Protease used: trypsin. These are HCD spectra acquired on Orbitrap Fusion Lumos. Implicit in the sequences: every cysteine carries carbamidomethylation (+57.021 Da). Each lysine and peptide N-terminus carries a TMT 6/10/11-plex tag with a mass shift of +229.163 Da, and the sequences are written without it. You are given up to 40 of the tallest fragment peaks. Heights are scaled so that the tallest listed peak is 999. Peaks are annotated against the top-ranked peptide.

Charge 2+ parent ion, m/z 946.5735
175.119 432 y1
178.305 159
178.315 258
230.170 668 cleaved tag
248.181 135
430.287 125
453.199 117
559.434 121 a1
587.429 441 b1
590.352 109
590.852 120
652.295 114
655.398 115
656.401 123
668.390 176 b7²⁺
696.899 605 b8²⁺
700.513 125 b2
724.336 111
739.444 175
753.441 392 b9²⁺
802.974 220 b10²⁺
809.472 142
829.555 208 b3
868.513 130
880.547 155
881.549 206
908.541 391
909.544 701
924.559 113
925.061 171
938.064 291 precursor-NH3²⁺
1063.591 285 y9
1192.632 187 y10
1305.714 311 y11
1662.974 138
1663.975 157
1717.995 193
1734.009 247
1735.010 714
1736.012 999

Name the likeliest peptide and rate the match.
* KIETYNQGLVIR - confident, 99%

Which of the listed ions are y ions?
y1, y9, y10 and y11.

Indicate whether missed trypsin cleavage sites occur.
Uncut after K1; total 1.

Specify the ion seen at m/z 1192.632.
The identity of the m/z 1192.632 peak is y10: the last 10 residues (ETYNQGLVIR), charge 1+.

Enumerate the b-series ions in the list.
b1, b2, b3, b7, b8, b9 and b10.